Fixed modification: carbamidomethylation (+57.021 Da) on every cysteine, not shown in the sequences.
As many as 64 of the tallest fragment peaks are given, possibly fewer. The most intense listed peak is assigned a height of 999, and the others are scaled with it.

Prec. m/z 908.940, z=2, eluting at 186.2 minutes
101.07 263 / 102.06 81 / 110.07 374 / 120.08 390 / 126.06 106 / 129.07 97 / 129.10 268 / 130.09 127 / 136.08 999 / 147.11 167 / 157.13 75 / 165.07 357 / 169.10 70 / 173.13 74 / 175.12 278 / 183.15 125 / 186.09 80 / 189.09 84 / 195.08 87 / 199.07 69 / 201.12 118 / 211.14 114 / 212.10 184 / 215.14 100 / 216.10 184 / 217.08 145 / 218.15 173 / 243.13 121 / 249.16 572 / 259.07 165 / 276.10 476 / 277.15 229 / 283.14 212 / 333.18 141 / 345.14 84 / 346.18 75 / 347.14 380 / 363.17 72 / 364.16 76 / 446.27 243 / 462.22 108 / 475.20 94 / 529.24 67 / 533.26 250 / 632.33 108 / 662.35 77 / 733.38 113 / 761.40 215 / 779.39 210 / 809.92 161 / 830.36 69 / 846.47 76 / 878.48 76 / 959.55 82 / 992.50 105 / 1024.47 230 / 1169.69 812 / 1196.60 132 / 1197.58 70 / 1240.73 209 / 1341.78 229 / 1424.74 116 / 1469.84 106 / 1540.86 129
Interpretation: YLSEQGFNVFVAEDAK (99%)
Formula: C83H121N19O27; Share of listed intensity explained: 38%; Residues the ladder does not order: Y1-L2, S3-Q5, G6-F7, N8-V9, E13-D14
Labelled peaks: 147.11 -> y1, 218.15 -> y2, 462.22 -> y4, 533.26 -> y5, 632.33 -> y6, 779.39 -> y7, 992.50 -> y9, 1196.60 -> y11, 277.15 -> b2, 129.10 -> y1-H2O, 130.09 -> y1-NH3, 201.12 -> y2-NH3, 346.18 -> b3-H2O, 249.16 -> a2, 345.14 -> internal SEQ, 101.07 -> imm(Q), 102.06 -> imm(E), 120.08 -> imm(F), 136.08 -> imm(Y)

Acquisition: This sample is of Bordetella bronchiseptica origin. Conditions of this sample: material: cells; medium: Stainer-Scholte medium. Enzymatic digestion was performed using trypsin. Acquisition instrument: Q Exactive.